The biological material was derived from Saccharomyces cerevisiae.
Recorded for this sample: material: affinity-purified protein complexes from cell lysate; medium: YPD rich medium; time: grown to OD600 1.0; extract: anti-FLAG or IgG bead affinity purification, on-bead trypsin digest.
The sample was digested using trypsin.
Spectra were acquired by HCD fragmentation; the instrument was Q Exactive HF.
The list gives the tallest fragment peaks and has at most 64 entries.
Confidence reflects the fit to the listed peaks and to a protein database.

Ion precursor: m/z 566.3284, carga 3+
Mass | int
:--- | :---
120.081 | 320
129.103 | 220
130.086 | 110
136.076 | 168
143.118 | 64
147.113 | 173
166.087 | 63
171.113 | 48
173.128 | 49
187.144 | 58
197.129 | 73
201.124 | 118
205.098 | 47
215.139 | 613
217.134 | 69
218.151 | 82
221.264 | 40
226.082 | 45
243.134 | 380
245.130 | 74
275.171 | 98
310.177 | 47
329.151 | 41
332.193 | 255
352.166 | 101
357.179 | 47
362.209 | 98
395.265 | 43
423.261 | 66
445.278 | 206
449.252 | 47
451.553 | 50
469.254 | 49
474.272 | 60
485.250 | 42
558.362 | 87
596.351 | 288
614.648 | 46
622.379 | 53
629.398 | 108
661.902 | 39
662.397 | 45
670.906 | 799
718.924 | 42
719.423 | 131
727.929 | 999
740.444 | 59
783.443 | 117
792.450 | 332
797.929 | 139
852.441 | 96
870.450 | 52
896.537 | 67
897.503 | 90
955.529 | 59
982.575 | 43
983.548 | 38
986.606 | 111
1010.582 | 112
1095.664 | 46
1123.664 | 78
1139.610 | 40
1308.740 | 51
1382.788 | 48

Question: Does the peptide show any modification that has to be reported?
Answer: No, none.

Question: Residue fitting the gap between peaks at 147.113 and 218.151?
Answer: The peaks are 71.038 apart, matching alanine (A) with residue mass 71.037.

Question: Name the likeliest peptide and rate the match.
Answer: LENPTRPFLAILGGAK (99%)

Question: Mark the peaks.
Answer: imm(F) 120.081 | y(1)-H2O 129.103 | y(1)-NH3 130.086 | internal LG-CO 143.118 | y(1) 147.113 | internal LG 171.113 | y(2)-NH3 201.124 | a(2) 215.139 | internal PF-CO 217.134 | y(2) 218.151 | b(2) 243.134 | internal PF 245.130 | y(3) 275.171 | y(4) 332.193 | b(3) 357.179 | y(5) 445.278 | b(8)-H2O^2 469.254 | y(6) 558.362 | y(12)^2 622.379 | y(7) 629.398 | y(13)-H2O^2 661.902 | y(13)-NH3^2 662.397 | y(13)^2 670.906 | y(14)-H2O^2 718.924 | y(14)^2 727.929 | y(15)-H2O^2 783.443 | y(15)^2 792.450 | y(10) 986.606

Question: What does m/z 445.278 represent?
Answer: mz=445.278; ion=y(5); description=the last 5 residues (LGGAK), charge 1+

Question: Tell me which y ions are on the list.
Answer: y1, y2, y3, y4, y5, y6, y7, y10, y12, y13, y14 and y15.

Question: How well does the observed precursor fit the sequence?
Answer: The mass error is -2.2 ppm, as the calculated m/z is 566.3297.